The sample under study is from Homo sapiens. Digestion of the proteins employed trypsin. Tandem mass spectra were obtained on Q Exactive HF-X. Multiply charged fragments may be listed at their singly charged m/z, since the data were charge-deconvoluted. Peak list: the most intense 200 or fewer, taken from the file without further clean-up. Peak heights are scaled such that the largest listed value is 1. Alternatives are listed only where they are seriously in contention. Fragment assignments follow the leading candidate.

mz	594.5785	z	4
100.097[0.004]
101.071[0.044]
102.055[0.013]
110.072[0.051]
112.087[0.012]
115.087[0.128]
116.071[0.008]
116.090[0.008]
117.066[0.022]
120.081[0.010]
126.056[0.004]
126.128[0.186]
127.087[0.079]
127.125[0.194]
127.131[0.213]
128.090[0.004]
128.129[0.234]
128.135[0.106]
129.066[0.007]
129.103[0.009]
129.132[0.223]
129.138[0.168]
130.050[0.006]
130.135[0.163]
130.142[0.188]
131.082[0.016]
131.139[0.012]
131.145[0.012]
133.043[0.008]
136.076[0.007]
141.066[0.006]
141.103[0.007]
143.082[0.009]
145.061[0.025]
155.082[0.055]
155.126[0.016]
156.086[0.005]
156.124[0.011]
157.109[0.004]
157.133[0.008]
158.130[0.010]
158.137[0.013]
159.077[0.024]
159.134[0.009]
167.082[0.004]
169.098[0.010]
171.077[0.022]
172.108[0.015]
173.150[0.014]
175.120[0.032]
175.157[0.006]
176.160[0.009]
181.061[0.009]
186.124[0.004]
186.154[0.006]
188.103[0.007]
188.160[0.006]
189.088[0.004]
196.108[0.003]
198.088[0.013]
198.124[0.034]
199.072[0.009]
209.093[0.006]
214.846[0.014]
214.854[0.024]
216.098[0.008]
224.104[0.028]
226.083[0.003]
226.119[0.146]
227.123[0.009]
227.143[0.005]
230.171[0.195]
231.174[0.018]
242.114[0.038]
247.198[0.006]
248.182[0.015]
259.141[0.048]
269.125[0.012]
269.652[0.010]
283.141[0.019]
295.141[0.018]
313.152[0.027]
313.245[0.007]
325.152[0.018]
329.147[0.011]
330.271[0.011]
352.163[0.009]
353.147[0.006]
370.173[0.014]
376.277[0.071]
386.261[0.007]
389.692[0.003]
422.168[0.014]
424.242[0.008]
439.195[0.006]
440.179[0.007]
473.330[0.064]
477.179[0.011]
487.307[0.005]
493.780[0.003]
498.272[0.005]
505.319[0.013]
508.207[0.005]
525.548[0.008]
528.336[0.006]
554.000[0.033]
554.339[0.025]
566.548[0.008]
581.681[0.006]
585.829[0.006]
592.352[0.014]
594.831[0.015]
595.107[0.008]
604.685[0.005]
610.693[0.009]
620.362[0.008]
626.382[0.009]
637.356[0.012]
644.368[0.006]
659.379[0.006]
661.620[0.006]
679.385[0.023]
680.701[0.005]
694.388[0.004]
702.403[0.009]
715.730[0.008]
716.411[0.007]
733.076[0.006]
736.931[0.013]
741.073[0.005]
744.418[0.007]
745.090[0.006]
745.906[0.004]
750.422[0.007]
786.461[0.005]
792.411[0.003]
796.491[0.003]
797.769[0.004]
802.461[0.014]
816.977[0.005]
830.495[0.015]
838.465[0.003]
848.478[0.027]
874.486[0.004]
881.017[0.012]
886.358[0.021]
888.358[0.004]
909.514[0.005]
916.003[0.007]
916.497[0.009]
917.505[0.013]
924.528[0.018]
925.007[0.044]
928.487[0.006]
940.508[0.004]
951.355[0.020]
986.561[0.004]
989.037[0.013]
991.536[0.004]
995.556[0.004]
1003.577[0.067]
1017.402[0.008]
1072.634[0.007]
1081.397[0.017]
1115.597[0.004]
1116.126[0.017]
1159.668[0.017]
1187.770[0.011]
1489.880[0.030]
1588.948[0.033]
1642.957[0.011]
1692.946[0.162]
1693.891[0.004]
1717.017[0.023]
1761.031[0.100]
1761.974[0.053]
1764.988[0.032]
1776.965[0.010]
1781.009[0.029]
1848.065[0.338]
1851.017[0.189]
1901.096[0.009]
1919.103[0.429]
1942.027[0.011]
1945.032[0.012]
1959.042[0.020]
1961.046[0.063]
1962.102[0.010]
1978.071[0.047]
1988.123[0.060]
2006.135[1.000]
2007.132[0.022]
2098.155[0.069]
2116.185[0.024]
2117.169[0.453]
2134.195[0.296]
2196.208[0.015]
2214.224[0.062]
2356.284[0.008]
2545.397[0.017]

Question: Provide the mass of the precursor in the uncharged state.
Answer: In daltons, 2374.285, from (m/z − 1.00728) × 4.

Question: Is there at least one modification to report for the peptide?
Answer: Yes. What should be reported: a TMT 6/10/11-plex tag on K11 and a TMT 6/10/11-plex tag on K19.

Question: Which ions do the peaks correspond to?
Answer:
- 376.277: y1
- 505.319: y2
- 592.352: y3
- 679.385: y4
- 750.422: y5
- 424.242: y6^2
- 1003.577: y7
- 1489.880: y9
- 1588.948: y10
- 830.495: y11^2
- 554.000: y11^3
- 1761.031: y12
- 881.017: y12^2
- 1848.065: y13
- 924.528: y13^2
- 1919.103: y14
- 2006.135: y15
- 2134.195: y16
- 1116.126: y17^2
- 744.418: y17^3
- 145.061: b2
- 242.114: b3
- 370.173: b4
- 487.307: y2-18
- 493.780: y7-17^2
- 1115.597: y8-17
- 736.931: y9-17^2
- 786.461: y10-17^2
- 1642.957: y11-17
- 1901.096: y14-18
- 1988.123: y15-18
- 2116.185: y16-18
- 2117.169: y16-17
- 2214.224: y17-17
- 224.104: b3-18
- 352.163: b4-18
- 353.147: b4-17
- 439.195: b5-18
- 440.179: b5-17
- 117.066: a2
- 127.087: internal GP-28
- 131.082: internal SA-28
- 141.066: internal SA-18
- 141.103: internal PA-28
- 155.082: internal GP
- 159.077: internal SA
- 169.098: internal PA
- 171.077: internal ST-18
- 188.103: internal QS-28
- 189.088: internal ST
- 198.088: internal QS-18
- 198.124: internal PQ-28
- 216.098: internal QS
- 226.119: internal PQ
- 283.141: internal GPQ
- 295.141: internal PQS-18
- 313.152: internal PQS
- 101.071: immonium Q
- 102.055: immonium E
- 112.087: immonium R-17
- 230.171: cleaved tag
- 126.128: reporter ion
- 127.125: reporter ion
- 127.131: reporter ion
- 128.129: reporter ion
- 128.135: reporter ion
- 129.132: reporter ion
- 129.138: reporter ion
- 130.135: reporter ion
- 130.142: reporter ion
- 131.139: reporter ion
- 131.145: reporter ion
- 128.090: internal GP-28 iso1
- 156.086: internal GP iso1
- 227.123: internal PQ iso1
- 231.174: cleaved tag iso1
- 554.339: y11^3 iso1
- 2007.132: y15 iso1

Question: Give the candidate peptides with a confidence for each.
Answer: SGPQSASTAVK[TMT6plex]ERPASSEK[TMT6plex]
Match probability: 0.99
Next best: none found